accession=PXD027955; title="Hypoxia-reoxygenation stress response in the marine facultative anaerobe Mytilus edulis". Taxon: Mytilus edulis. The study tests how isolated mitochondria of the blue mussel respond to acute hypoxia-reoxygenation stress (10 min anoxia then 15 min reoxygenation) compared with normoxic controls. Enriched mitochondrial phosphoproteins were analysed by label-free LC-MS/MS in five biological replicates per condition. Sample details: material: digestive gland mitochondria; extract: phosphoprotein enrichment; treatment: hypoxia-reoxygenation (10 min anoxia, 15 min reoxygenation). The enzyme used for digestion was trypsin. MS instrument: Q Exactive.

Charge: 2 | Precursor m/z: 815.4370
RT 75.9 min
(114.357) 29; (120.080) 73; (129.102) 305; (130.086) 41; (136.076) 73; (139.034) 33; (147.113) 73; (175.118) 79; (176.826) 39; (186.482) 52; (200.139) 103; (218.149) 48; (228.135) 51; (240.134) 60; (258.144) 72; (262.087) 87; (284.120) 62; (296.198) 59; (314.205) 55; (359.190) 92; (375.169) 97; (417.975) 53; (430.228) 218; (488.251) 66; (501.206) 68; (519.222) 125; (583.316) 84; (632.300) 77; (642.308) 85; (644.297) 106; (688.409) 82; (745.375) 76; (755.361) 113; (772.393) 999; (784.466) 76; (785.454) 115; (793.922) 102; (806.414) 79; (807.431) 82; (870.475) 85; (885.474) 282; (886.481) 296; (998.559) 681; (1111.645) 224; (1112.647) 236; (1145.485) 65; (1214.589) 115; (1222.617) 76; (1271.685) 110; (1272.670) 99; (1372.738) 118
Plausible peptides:
1) SGITC[Carbamidomethyl]IILPEENRK, almost certain
Matched intensity: 64% | Cleavages seen: 7 of 13 | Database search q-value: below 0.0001 | Precursor neutral mass: 1628.859 Da | Order taken from the database: S1-I3, P9-R13
Identified fragments: 147.113 -> y1; 772.393 -> y6; 885.474 -> y7; 998.559 -> y8; 1111.645 -> y9; 1271.685 -> y10; 1372.738 -> y11; 258.144 -> b3; 359.190 -> b4; 519.222 -> b5; 632.300 -> b6; 129.102 -> y1-H2O; 130.086 -> y1-NH3; 755.361 -> y6-NH3; 240.134 -> b3-H2O; 501.206 -> b5-H2O; 262.087 -> internal-TC[Carbamidomethyl]; 375.169 -> internal-ITC[Carbamidomethyl]; 488.251 -> internal-ITC[Carbamidomethyl]I; 886.481 -> y7 13C; 1112.647 -> y9 13C